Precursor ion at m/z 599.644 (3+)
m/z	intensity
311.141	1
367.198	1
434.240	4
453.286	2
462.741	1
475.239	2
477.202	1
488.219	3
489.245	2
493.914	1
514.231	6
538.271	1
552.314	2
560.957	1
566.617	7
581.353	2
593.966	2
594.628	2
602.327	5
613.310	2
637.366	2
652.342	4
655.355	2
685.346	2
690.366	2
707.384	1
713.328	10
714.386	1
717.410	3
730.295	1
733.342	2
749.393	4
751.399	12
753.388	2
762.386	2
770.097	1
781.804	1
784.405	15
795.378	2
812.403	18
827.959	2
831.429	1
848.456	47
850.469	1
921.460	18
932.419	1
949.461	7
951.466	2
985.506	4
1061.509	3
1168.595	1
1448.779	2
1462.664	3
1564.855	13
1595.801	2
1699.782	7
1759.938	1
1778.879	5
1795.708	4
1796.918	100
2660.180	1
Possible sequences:
#1 CEVRPQVHPNYRVTV [near certain, 99%]
Modifications: none; Chemical formula: C78H125N25O22S; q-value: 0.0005; Protein: V-type proton ATPase subunit G 2 (Atp6v1g2, Q9WTT4); Observed mass: 1795.910 Da; Residues whose order the peaks leave open: C1-E2, V3-R4, P5-Q6, Y11-V15
Labelled peaks:
- 637.366: y5
- 751.399: y6
- 848.456: y7
- 985.506: y8
- 655.355: y11++
- 1564.855: y13
- 488.219: b4
- 713.328: b6
- 812.403: b7
- 949.461: b8
- 475.239: b8++
- 367.198: y6-H2O++
- 831.429: y7-NH3
- 1448.779: y12-NH3
- 795.378: b7-NH3
- 932.419: b8-NH3
- 1462.664: b12-NH3
- 784.405: a7
- 921.460: a8
- 593.966: p-NH3+++
- 1796.918: p

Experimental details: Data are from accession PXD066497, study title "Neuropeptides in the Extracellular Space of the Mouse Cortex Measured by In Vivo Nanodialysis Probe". This one is from Mus musculus. Data were acquired on peptides that had not been treated with a protease. Mass spectrometer used: timsTOF Pro.